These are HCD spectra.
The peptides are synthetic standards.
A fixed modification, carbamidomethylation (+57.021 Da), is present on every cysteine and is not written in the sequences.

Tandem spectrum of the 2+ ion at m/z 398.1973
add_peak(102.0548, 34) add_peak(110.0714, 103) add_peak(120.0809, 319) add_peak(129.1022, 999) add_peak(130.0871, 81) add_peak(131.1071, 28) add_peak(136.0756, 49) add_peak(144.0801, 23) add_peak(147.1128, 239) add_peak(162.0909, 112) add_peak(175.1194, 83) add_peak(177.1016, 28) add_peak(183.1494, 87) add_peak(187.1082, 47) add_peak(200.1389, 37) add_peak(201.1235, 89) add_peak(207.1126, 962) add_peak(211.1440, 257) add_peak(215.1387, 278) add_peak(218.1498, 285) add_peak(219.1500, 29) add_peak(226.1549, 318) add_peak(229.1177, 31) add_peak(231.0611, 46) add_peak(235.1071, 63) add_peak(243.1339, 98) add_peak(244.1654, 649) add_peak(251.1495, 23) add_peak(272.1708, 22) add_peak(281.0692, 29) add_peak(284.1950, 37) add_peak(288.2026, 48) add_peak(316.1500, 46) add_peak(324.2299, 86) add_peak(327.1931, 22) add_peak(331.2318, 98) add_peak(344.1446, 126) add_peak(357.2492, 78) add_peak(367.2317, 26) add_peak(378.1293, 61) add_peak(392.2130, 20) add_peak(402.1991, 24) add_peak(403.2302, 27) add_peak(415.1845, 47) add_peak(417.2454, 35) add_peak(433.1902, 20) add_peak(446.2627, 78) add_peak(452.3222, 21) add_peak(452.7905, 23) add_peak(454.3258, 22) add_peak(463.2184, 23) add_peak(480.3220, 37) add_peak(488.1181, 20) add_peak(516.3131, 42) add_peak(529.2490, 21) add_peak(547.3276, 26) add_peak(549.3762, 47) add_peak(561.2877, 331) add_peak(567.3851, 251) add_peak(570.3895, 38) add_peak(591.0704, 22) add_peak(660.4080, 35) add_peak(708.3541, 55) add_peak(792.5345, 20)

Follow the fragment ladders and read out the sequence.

The neutral mass calculated from the precursor m/z 398.1973 and charge 2+ is 794.380 Da.

y series, reading in from the C-terminus, initial value water plus a proton (19.018):
y1 147.1128: +128.0950 = K
y2 218.1498: +71.0370 = A
y3 331.2318: +113.0820 = L/I
y4 446.2627: +115.0309 = D
y5 561.2877: +115.0250 = D
y6 708.3541: +147.0664 = F
Delta (MH+ - last y): 87.03 = S

For the matched peptide, SFDDIAK, the calculated mass is 794.381 Da. The ladders do not distinguish L from I.

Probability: 99%
Ions assigned:
120.0809	imm F
129.1022	y1-H2O
130.0871	y1-NH3
147.1128	y1
200.1389	y2-H2O
201.1235	y2-NH3
207.1126	a2
218.1498	y2
235.1071	b2
331.2318	y3
344.1446	internal DDI
378.1293	internal FDD
415.1845	internal DDIA
446.2627	y4
561.2877	y5
708.3541	y6